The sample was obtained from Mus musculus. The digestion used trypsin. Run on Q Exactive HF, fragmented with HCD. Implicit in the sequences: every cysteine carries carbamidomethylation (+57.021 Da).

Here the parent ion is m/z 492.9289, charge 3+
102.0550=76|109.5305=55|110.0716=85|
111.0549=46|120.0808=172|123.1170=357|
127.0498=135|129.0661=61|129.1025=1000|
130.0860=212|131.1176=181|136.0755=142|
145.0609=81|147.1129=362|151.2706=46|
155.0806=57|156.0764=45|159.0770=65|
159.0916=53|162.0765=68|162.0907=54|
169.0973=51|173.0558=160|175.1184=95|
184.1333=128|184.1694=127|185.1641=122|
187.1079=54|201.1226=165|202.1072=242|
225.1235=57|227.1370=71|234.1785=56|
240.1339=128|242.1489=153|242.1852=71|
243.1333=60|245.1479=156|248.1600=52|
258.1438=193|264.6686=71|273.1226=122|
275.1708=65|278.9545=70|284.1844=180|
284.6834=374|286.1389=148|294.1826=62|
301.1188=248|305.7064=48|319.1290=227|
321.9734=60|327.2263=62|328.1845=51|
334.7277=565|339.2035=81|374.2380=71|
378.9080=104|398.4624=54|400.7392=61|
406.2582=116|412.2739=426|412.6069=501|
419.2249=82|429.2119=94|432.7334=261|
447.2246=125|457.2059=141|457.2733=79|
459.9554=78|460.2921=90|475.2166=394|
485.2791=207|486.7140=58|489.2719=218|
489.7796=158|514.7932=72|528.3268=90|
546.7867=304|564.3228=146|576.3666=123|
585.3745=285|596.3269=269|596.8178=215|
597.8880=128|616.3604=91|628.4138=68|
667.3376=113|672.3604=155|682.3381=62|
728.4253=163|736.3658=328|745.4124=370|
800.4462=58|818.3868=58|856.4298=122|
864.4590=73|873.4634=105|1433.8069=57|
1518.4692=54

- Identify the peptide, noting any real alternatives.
  GDIVDIKGM[Oxidation]GTVQK, 99%

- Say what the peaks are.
  129.10 -> y1-H2O+ | 147.11 -> y1+ | 736.37 -> y7+ | 546.79 -> y10++ | 596.33 -> y11++ | 432.73 -> y8++ | 489.27 -> y9++ | 130.09 -> y1-NH3+ | 258.14 -> a3+ | 173.06 -> b2+ | 286.14 -> b3+ | 564.32 -> y11-CH4SO++ | 145.06 -> a2+ | 457.27 -> y4-H2O+ | 864.46 -> y8+ | 514.79 -> y10-CH4SO++ | 374.24 -> y3+ | 275.17 -> y2+

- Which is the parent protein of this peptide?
  Large ribosomal subunit protein eL21 (Rpl21, O09167), residues 37 to 50.